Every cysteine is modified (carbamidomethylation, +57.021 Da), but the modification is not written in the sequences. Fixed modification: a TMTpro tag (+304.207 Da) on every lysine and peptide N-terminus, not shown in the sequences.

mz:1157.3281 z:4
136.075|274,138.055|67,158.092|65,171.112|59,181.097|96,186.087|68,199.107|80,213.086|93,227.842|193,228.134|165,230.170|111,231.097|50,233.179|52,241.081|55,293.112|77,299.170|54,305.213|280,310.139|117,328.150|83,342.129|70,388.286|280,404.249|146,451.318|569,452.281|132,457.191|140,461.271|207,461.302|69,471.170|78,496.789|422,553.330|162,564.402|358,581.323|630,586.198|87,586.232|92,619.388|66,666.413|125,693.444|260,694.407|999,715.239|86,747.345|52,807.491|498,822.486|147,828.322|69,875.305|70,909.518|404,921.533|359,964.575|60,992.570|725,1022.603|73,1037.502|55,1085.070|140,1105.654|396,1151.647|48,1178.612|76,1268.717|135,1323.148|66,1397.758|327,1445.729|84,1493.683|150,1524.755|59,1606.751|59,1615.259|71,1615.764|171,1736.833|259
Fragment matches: 136.075 imm Y | 158.092 NA-CO internal | 171.112 PT-CO internal | 181.097 PT-H2O internal | 186.087 NA internal | 199.107 PT internal | 213.086 PD internal | 228.134 IN internal | 231.097 TE internal | 293.112 YE internal | 299.170 INA internal | 305.213 cleaved tag | 310.139 EPT-H2O internal | 328.150 EPT internal | 342.129 PDE internal | 451.318 y(1) | 452.281 b(1) | 457.191 EPTE internal | 471.170 PDEE internal | 553.330 a(2) | 564.402 y(2) | 581.323 b(2) | 586.198 PDEED internal | 586.232 PTEEE internal | 619.388 WK internal | 666.413 a(3) | 693.444 y(3) | 694.407 b(3) | 715.239 PDEEDE internal | 807.491 b(4) | 822.486 y(4) | 909.518 y(5) | 921.533 b(5) | 964.575 a(6) | 992.570 b(6) | 1022.603 y(6) | 1085.070 y(13)^2 | 1105.654 b(7) | 1151.647 y(7) | 1268.717 b(8) | 1397.758 b(9) | 1445.729 b(18)^2 | 1524.755 y(10) | 1606.751 y(21)-NH3^2 | 1615.259 y(21)^2 | 1615.764 y(21)^2 M+1 | 1736.833 y(12)
Putative peptide: FEIINAIYEPTEEECEWKPDEEDEISEELK
How sure: secure
Precursor mass error: +2.5 ppm; Cleavages seen: 19 of 29; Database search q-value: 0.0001

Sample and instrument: Sample organism: Homo sapiens. Sample conditions: method: TMTpro 18-plex, Orbitrap HCD MS2. Proteins were proteolysed with trypsin. Which fragmentation method? HCD.